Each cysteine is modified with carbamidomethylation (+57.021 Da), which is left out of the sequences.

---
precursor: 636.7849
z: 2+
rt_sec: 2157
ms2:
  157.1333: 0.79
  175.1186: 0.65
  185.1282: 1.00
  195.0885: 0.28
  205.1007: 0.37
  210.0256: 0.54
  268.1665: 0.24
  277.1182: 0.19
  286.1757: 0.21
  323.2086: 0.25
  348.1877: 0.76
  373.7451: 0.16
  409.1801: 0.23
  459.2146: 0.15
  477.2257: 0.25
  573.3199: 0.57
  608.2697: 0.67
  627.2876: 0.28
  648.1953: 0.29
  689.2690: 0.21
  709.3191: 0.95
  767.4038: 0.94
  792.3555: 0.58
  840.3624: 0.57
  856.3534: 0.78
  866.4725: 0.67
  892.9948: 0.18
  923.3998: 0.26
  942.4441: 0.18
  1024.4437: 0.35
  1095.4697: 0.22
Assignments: 157.1333 = a2, 185.1282 = b2, 268.1665 = b3-H2O, 286.1757 = b3, 348.1877 = y3, 459.2146 = y4-H2O, 477.2257 = y4, 608.2697 = y5, 709.3191 = y6, 792.3555 = y7-CH4SO, 856.3534 = y7, 923.3998 = y8-CH4SO, 1024.4437 = y9-CH4SO
Proposed peptide: IATMM[Oxidation]TMENSK
Probability correct: 55%
Close rivals: IATM[Oxidation]MTMENSK, probability 45%
These differ only in where the modification sits.
From protein: Apolipoprotein B-100 (LOC106571178, A0A1S3M854)
Location: 2043-2053

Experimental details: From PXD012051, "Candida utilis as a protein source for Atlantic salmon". Sample organism: Salmo salar. Atlantic salmon were fed a fishmeal control diet or diets with soybean meal and/or Candida utilis yeast to study distal intestine responses and plasma proteome changes. Plasma from four fish per diet (fishmeal, soybean meal, soybean meal plus 200 g/kg C. utilis, fishmeal plus 200 g/kg C. utilis) was sampled after 30 days of feeding and analysed by label-free proteomics. Digestion of the proteins employed trypsin. Acquisition instrument: Q Exactive.